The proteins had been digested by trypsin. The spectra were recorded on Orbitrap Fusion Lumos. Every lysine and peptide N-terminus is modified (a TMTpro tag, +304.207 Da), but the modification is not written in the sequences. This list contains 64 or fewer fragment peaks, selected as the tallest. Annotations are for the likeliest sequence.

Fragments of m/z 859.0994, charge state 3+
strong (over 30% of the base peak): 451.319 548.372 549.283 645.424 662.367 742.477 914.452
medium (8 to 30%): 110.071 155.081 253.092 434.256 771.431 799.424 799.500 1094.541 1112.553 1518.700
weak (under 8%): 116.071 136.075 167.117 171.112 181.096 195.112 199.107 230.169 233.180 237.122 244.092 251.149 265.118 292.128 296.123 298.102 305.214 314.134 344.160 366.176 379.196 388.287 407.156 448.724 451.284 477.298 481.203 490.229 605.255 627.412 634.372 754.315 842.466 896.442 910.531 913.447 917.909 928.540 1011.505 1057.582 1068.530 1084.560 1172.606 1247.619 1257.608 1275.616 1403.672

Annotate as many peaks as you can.
mz,ion
451.319,y1
548.372,y2
645.424,y3
742.477,y4
799.500,y5
928.540,y6
1057.582,y7
1172.606,y8
434.256,b1
549.283,b2
662.367,b3
799.424,b4
914.452,b5
1011.505,b6
1112.553,b7
1275.616,b8
1403.672,b9
1518.700,b10
627.412,y3-H2O
910.531,y6-H2O
896.442,b5-H2O
448.724,b5-H2O++
1094.541,b7-H2O
1257.608,b8-H2O
634.372,a3
771.431,a4
1084.560,a7
1247.619,a8
155.081,internal-GP
167.117,internal-PP-CO
171.112,internal-PT-CO
181.096,internal-PT-H2O
195.112,internal-PP
199.107,internal-PT
237.122,internal-TY-CO
244.092,internal-QD
251.149,internal-IH
253.092,internal-HD
265.118,internal-TY
292.128,internal-YQ
296.123,internal-DPT-H2O
314.134,internal-DPT
366.176,internal-DIH
407.156,internal-YQD
481.203,internal-DIHD
490.229,internal-PTYQ
605.255,internal-PTYQD
110.071,imm(H)
136.075,imm(Y)
305.214,cleaved tag

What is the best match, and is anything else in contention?
EDIHDPTYQDEEGPPPK - 0.99